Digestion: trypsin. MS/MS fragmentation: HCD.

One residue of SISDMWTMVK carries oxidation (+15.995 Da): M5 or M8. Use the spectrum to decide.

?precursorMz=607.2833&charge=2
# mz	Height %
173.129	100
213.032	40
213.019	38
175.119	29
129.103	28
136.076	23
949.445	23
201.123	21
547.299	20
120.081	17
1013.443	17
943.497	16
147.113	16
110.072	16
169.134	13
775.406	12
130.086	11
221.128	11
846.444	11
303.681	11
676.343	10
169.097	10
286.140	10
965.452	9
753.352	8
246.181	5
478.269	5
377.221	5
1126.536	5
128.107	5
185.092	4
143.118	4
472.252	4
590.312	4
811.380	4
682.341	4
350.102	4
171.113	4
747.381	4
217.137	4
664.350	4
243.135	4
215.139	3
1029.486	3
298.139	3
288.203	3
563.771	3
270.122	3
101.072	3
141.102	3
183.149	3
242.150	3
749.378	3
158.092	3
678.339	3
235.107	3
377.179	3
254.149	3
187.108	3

A modification at M5 accounts for y3 at 377.221, y4 at 478.269 and y5 at 664.350, whereas one at M8 does not. The peptide is SISDM(ox)WTMVK; the site is M5.

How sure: 99%
Explained peaks:
m/z 147.11: y1
m/z 246.18: y2
m/z 377.22: y3
m/z 478.27: y4
m/z 664.35: y5
m/z 811.38: y6
m/z 1013.44: y8
m/z 1126.54: y9
m/z 563.77: y9²⁺
m/z 201.12: b2
m/z 129.10: y1-H2O
m/z 130.09: y1-NH3
m/z 747.38: y6-CH4SO
m/z 949.45: y8-CH4SO
m/z 173.13: a2
m/z 350.10: int SDM(ox)